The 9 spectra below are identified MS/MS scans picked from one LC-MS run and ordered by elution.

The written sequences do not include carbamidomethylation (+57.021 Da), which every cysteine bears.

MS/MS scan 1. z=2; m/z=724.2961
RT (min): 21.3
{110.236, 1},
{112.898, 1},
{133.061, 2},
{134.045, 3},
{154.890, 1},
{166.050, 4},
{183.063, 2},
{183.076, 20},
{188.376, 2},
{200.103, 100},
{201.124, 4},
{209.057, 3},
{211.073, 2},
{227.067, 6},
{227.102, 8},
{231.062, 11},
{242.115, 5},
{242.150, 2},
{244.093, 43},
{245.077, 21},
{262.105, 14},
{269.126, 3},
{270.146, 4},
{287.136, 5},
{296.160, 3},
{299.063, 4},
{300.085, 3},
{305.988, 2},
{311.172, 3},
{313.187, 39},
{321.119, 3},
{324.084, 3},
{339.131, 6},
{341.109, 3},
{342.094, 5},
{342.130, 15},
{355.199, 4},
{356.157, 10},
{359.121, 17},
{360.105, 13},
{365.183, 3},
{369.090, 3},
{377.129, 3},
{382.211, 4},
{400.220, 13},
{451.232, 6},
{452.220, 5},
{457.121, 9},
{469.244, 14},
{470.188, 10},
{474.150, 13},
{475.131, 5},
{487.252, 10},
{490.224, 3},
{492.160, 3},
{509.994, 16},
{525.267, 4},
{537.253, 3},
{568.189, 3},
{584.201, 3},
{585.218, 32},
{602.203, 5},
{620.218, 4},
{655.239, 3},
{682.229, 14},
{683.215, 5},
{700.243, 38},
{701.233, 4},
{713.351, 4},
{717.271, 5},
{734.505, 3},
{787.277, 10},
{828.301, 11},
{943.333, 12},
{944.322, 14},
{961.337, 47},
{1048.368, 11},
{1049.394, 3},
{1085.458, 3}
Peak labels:
134.045	y1
262.105	y2
377.129	y3
492.160	y4
620.218	y5
961.337	y8
1048.368	y9
200.103	b2
313.187	b3
400.220	b4
487.252	b5
713.351	b7
244.093	y2-H2O
245.077	y2-NH3
359.121	y3-H2O
360.105	y3-NH3
474.150	y4-H2O
475.131	y4-NH3
602.203	y5-H2O
943.333	y8-H2O
944.322	y8-NH3
183.076	b2-NH3
296.160	b3-NH3
382.211	b4-H2O
469.244	b5-H2O
201.124	int. LS
227.102	int. PE
231.062	int. DD
242.150	int. QL
342.130	int. PED
470.188	int. PEDQ
585.218	int. PEDQD
700.243	int. PEDQDD
Rank 1: AQLSSPEDQDDQD
Conf.: 99%
Also possible: n/a
Modifications: none | Calculated monoisotopic mass: 1446.5747 Da | Explained intensity: 73% | Protein match: Telomerase-binding protein EST1A (SMG6, Q86US8) | Location: 996-1008

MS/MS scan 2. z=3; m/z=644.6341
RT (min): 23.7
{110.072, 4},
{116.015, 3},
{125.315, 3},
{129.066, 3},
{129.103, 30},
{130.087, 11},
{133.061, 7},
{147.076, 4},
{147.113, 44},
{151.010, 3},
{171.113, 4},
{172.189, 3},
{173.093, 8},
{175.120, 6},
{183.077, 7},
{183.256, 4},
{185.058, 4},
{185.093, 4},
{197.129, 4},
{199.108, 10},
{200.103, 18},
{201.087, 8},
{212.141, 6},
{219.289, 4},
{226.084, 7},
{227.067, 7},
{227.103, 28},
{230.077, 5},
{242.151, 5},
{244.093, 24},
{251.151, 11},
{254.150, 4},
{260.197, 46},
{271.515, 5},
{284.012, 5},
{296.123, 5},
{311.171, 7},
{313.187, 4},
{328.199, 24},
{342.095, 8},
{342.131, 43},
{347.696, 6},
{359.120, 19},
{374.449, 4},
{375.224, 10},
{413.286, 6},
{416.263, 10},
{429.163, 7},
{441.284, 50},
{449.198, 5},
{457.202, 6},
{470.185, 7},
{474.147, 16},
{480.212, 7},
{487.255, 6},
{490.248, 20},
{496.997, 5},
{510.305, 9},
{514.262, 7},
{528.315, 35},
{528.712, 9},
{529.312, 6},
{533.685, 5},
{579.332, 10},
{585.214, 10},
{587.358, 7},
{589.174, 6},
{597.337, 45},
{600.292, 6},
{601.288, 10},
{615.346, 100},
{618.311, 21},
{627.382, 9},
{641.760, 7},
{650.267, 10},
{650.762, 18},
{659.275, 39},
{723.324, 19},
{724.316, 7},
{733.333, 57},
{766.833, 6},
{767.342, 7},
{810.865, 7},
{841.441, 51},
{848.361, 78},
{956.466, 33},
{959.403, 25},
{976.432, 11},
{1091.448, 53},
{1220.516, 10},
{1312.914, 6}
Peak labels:
147.113	y1
260.197	y2
375.224	y3
490.248	y4
618.311	y5
733.333	y6
848.361	y7
976.432	y8
1091.448	y9
659.275	y11^2+
328.199	b3
441.284	b4
528.315	b5
615.346	b6
841.441	b8
956.466	b9
129.103	y1-H2O
130.087	y1-NH3
601.288	y5-NH3
959.403	y8-NH3
650.267	y11-H2O^2+
650.762	y11-NH3^2+
311.171	b3-NH3
212.141	b4-H2O^2+
510.305	b5-H2O
597.337	b6-H2O
347.696	b7-H2O^2+
413.286	a4
185.093	int. SP
199.108	int. PE-CO
200.103	int. AQ
227.103	int. PE
242.151	int. QL
244.093	int. DQ
313.187	int. AQL
342.131	int. PED
359.120	int. DQD
429.163	int. SPED
470.185	int. PEDQ
474.147	int. DQDD
585.214	int. PEDQD
Rank 1: KAQLSSPEDQDDQDDIK
Conf.: 99%
Also possible: n/a
Modifications: none | Calculated monoisotopic mass: 1930.8756 Da | Explained intensity: 77% | Protein match: Telomerase-binding protein EST1A (SMG6, Q86US8) | Location: 995-1011

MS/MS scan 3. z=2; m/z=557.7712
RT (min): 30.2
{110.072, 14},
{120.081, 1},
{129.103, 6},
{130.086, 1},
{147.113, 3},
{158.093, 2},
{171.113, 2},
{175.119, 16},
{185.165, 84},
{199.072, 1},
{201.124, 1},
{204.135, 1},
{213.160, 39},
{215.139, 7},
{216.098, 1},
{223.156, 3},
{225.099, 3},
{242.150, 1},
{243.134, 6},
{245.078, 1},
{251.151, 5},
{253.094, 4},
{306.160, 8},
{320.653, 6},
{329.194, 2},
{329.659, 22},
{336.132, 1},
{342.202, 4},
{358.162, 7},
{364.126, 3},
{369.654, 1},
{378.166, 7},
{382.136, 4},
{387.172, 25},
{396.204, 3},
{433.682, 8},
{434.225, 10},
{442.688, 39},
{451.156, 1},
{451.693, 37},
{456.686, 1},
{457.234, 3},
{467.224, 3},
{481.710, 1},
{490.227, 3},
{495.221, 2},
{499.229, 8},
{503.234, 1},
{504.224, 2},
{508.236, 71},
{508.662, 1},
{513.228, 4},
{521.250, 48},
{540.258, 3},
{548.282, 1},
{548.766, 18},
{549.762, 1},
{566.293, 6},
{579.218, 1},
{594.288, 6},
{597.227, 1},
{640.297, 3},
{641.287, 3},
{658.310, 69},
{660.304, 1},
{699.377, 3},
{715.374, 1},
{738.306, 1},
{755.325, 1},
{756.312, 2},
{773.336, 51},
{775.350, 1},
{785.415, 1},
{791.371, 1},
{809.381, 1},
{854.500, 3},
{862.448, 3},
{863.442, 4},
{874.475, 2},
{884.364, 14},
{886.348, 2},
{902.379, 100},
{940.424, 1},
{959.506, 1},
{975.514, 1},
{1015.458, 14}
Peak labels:
175.119	y1
306.160	y2
521.250	y4
658.310	y5
329.659	y5^2+
773.336	y6
387.172	y6^2+
902.379	y7
451.693	y7^2+
1015.458	y8
508.236	y8^2+
213.160	b2
342.202	b3
457.234	b4
594.288	b5
809.381	b7
940.424	b8
158.093	y1-NH3
504.224	y4-NH3
640.297	y5-H2O
641.287	y5-NH3
320.653	y5-H2O^2+
755.325	y6-H2O
756.312	y6-NH3
378.166	y6-H2O^2+
884.364	y7-H2O
442.688	y7-H2O^2+
499.229	y8-H2O^2+
791.371	b7-H2O
185.165	a2
566.293	a5
548.766	prec-H2O^2+
215.139	int. LE-CO
216.098	int. SQ
225.099	int. HS
243.134	int. LE
245.078	int. ED
253.094	int. DH
358.162	int. LED
364.126	int. EDH-H2O
382.136	int. EDH
495.221	int. LEDH
110.072	imm H
Rank 1: VLEDHSQMR
Conf.: 99%
Also possible: n/a
Modifications: none | Calculated monoisotopic mass: 1113.5237 Da | Explained intensity: 88% | Protein match: Telomerase-binding protein EST1A (SMG6, Q86US8) | Location: 1229-1237

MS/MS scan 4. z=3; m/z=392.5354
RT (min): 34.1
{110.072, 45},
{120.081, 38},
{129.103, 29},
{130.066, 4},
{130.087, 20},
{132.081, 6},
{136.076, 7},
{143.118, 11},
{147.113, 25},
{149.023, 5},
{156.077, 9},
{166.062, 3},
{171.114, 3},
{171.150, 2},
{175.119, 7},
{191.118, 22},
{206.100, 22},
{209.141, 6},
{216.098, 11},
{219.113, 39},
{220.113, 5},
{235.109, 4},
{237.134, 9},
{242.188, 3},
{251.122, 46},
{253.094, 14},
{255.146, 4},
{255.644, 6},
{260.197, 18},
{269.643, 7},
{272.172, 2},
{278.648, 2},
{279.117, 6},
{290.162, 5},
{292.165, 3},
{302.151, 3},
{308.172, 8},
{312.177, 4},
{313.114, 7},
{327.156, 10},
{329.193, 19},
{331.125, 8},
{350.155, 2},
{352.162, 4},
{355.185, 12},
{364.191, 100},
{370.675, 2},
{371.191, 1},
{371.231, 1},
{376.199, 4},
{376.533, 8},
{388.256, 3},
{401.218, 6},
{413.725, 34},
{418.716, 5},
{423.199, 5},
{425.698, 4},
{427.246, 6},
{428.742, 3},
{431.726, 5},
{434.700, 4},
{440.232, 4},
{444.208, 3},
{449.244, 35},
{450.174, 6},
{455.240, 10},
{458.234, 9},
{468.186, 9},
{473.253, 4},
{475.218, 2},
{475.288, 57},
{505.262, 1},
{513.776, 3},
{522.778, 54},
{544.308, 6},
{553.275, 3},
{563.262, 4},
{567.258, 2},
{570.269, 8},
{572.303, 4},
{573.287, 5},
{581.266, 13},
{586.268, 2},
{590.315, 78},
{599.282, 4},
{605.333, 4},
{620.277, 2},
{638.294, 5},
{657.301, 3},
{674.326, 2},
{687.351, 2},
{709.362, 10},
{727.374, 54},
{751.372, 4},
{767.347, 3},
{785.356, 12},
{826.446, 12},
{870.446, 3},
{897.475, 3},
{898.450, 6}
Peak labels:
147.113	y1
260.197	y2
388.256	y3
475.288	y4
590.315	y5
727.374	y6
364.191	y6^2+
826.446	y7
413.725	y7^2+
897.475	y8
449.244	y8^2+
522.778	y9^2+
279.117	b2
350.155	b3
129.103	y1-H2O
130.087	y1-NH3
242.188	y2-H2O
371.231	y3-NH3
572.303	y5-H2O
573.287	y5-NH3
709.362	y6-H2O
355.185	y6-H2O^2+
513.776	y9-H2O^2+
251.122	a2
143.118	int. AV-CO
171.114	int. AV
191.118	int. FA-CO
209.141	int. VH-CO
216.098	int. SQ
219.113	int. FA
237.134	int. VH
253.094	int. HN[Deamidated]
308.172	int. AVH
313.114	int. N[Deamidated]SQ-H2O
331.125	int. N[Deamidated]SQ
352.162	int. VHN[Deamidated]
423.199	int. AVHN[Deamidated]
444.208	int. N[Deamidated]SQL
455.240	int. FAVH
468.186	int. HN[Deamidated]SQ
110.072	imm H
120.081	imm F
Rank 1: MFAVHN[Deamidated]SQLK
Conf.: 99%
Also possible: n/a
Modifications: deamidation on N6 | Calculated monoisotopic mass: 1174.5805 Da | Explained intensity: 74% | Protein match: Telomerase-binding protein EST1A (SMG6, Q86US8) | Location: 947-956

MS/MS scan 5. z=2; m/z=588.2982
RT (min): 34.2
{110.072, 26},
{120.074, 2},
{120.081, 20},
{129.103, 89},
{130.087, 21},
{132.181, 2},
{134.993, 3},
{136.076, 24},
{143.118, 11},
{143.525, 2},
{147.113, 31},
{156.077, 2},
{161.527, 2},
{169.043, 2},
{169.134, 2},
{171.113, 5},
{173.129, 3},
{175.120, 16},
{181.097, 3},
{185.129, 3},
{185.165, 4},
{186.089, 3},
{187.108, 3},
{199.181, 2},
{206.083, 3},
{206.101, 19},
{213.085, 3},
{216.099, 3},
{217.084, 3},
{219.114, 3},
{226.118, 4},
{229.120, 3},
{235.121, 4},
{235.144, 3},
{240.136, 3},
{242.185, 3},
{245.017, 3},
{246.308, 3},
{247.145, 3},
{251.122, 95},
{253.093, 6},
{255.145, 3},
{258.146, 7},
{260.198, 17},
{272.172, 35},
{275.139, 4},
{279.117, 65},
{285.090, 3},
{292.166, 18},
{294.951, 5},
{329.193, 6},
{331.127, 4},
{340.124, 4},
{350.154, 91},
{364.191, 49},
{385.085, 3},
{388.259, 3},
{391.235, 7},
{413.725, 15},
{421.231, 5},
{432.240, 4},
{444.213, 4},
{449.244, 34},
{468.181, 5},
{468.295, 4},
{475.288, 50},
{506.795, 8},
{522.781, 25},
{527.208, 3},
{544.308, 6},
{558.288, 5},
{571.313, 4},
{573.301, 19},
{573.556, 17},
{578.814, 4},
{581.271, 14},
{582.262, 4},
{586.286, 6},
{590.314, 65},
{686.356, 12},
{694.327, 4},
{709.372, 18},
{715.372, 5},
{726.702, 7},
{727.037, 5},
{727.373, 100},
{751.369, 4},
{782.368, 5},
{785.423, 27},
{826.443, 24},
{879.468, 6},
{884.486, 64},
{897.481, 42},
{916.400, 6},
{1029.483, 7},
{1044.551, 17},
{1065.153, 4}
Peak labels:
147.113	y1
260.198	y2
388.259	y3
475.288	y4
590.314	y5
727.373	y6
364.191	y6^2+
826.443	y7
413.725	y7^2+
897.481	y8
449.244	y8^2+
1044.551	y9
522.781	y9^2+
279.117	b2
350.154	b3
586.286	b5
916.400	b8
1029.483	b9
129.103	y1-H2O
130.087	y1-NH3
242.185	y2-H2O
879.468	y8-H2O
251.122	a2
558.288	a5
143.118	int. AV-CO
171.113	int. AV
216.099	int. SQ
219.114	int. FA
253.093	int. HN[Deamidated]
331.127	int. N[Deamidated]SQ
340.124	int. HN[Deamidated]S
444.213	int. N[Deamidated]SQL
468.181	int. HN[Deamidated]SQ
110.072	imm H
120.081	imm F
Rank 1: MFAVHN[Deamidated]SQLK
Conf.: 99%
Also possible: n/a
Modifications: deamidation on N6 | Calculated monoisotopic mass: 1174.5805 Da | Explained intensity: 67% | Protein match: Telomerase-binding protein EST1A (SMG6, Q86US8) | Location: 947-956

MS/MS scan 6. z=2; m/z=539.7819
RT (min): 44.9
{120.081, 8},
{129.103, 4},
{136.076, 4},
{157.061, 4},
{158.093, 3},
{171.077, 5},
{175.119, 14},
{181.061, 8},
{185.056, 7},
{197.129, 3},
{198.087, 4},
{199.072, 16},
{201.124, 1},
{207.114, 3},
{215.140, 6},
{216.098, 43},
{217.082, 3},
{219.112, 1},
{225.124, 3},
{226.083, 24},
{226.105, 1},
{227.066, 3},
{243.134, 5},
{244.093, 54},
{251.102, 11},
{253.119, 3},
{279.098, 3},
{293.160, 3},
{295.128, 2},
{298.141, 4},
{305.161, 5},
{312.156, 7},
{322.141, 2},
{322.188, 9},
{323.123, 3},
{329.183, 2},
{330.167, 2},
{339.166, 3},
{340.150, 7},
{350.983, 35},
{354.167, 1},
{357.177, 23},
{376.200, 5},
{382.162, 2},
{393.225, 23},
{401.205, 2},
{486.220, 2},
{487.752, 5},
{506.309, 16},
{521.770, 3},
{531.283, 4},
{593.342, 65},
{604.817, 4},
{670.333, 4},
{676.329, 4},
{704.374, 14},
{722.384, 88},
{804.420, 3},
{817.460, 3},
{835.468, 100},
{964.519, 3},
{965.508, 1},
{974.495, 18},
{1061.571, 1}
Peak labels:
175.119	y1
322.188	y2
393.225	y3
506.309	y4
593.342	y5
722.384	y6
835.468	y7
964.519	y8
244.093	b2
357.177	b3
486.220	b4
158.093	y1-NH3
305.161	y2-NH3
376.200	y3-NH3
704.374	y6-H2O
817.460	y7-H2O
226.083	b2-H2O
227.066	b2-NH3
339.166	b3-H2O
340.150	b3-NH3
216.098	a2
329.183	a3
199.072	int. ES-H2O
201.124	int. SI
215.140	int. EL-CO
217.082	int. ES
219.112	int. AF
225.124	int. EL-H2O
243.134	int. EL
312.156	int. LES-H2O
330.167	int. LES
401.205	int. ESIA
120.081	imm F
Rank 1: NELESIAFR
Conf.: 99%
Also possible: n/a
Modifications: none | Calculated monoisotopic mass: 1077.5455 Da | Explained intensity: 78% | Protein match: Telomerase-binding protein EST1A (SMG6, Q86US8) | Location: 1333-1341

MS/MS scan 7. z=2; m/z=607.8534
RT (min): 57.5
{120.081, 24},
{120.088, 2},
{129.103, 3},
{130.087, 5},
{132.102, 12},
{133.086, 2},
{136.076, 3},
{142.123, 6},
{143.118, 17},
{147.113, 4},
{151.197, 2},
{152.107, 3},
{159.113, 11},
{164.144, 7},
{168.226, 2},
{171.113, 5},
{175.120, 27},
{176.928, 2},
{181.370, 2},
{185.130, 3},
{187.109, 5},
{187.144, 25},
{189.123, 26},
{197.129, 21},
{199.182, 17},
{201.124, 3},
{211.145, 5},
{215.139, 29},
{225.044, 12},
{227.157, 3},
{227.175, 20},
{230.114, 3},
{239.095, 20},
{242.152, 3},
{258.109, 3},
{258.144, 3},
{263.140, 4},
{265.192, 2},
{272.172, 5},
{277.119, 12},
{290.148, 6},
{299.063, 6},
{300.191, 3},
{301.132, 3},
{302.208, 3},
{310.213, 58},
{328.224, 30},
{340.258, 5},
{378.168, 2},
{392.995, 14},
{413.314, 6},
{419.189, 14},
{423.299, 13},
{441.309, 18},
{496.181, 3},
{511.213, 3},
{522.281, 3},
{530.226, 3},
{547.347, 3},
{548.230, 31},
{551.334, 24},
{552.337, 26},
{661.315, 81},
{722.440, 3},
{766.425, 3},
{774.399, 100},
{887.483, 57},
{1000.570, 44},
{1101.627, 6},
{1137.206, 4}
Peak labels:
175.120	y1
290.148	y2
419.189	y3
548.230	y4
661.315	y5
774.399	y6
887.483	y7
1000.570	y8
1101.627	y9
215.139	b2
328.224	b3
441.309	b4
530.226	y4-H2O
197.129	b2-H2O
310.213	b3-H2O
423.299	b4-H2O
187.144	a2
413.314	a4
199.182	int. LL-CO
227.175	int. LL
340.258	int. LLI
Rank 1: LTLLILEEDR
Conf.: 99%
Also possible: n/a
Modifications: none | Calculated monoisotopic mass: 1213.6918 Da | Explained intensity: 65% | Protein match: Telomerase-binding protein EST1A (SMG6, Q86US8) | Location: 1086-1095

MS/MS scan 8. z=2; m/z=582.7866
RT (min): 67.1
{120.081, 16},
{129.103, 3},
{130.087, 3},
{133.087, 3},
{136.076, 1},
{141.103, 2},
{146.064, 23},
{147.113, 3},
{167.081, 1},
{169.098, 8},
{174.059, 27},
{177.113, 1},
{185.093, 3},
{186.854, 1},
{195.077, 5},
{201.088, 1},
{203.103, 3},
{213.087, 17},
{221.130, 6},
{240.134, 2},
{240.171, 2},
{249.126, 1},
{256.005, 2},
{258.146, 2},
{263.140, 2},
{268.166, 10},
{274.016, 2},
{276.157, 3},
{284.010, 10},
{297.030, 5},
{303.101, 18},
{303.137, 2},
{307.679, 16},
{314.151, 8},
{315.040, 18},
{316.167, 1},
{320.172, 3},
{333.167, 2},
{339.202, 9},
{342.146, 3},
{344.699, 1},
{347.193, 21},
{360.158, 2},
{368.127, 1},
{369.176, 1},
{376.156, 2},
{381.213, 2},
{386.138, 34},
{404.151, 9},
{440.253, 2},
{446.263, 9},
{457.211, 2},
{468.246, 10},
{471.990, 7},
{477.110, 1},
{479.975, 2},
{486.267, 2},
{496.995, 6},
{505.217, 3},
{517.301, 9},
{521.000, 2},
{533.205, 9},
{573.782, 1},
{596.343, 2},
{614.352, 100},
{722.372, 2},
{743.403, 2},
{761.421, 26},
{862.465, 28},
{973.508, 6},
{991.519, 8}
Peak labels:
147.113	y1
276.157	y2
347.193	y3
446.263	y4
517.301	y5
614.352	y6
307.679	y6^2+
761.421	y7
381.213	y7^2+
862.465	y8
991.519	y9
174.059	b1
303.101	b2
404.151	b3
129.103	y1-H2O
130.087	y1-NH3
258.146	y2-H2O
596.343	y6-H2O
743.403	y7-H2O
973.508	y9-H2O
386.138	b3-H2O
533.205	b4-H2O
146.064	a1
376.156	a3
573.782	prec-H2O^2+
141.103	int. PA-CO
169.098	int. PA
201.088	int. AE
221.130	int. TF-CO
249.126	int. TF
268.166	int. PAV
316.167	int. FPA
339.202	int. PAVA
468.246	int. PAVAE
120.081	imm F
Rank 1: [Acetyl]-METFPAVAEK
Conf.: 99%
Also possible: n/a
Modifications: acetylation on the N-terminus | Calculated monoisotopic mass: 1163.5533 Da | Explained intensity: 77% | Protein match: Telomerase-binding protein EST1A (SMG6, Q86US8) | Location: 909-918

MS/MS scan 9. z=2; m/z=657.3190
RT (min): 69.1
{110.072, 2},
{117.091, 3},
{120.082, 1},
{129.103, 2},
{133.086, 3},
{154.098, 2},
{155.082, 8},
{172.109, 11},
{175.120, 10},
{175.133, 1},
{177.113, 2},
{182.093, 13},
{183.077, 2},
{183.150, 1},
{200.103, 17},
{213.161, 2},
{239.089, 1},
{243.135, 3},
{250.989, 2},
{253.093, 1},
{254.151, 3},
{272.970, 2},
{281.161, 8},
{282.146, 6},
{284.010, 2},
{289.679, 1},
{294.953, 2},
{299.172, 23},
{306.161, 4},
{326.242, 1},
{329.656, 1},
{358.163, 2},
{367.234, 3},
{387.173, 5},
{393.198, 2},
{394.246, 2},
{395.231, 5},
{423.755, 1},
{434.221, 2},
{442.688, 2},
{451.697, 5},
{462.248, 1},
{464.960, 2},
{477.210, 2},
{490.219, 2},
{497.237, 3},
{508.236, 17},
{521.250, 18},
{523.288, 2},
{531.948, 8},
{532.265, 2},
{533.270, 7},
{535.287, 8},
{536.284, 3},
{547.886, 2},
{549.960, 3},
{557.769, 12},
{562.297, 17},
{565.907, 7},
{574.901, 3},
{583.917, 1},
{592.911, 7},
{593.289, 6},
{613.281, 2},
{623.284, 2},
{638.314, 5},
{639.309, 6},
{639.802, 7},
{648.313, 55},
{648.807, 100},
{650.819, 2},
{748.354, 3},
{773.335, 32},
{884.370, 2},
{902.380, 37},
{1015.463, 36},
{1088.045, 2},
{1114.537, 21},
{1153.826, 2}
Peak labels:
175.120	y1
306.161	y2
434.221	y3
521.250	y4
329.656	y5^2+
773.335	y6
387.173	y6^2+
902.380	y7
451.697	y7^2+
1015.463	y8
508.236	y8^2+
1114.537	y9
557.769	y9^2+
593.289	y10^2+
200.103	b2
299.172	b3
884.370	y7-H2O
442.688	y7-H2O^2+
182.093	b2-H2O
183.077	b2-NH3
281.161	b3-H2O
282.146	b3-NH3
394.246	b4-H2O
395.231	b4-NH3
523.288	b5-H2O
638.314	b6-H2O
172.109	a2
648.313	prec-H2O^2+
648.807	prec-NH3^2+
213.161	int. VL
243.135	int. LE
253.093	int. DH
358.163	int. LED
110.072	imm H
Rank 1: QAVLEDHSQMR
Conf.: 99%
Also possible: n/a
Modifications: none | Calculated monoisotopic mass: 1312.6194 Da | Explained intensity: 76% | Protein match: Telomerase-binding protein EST1A (SMG6, Q86US8) | Location: 1227-1237

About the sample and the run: Species of origin: Homo sapiens. Acquired with HCD fragmentation.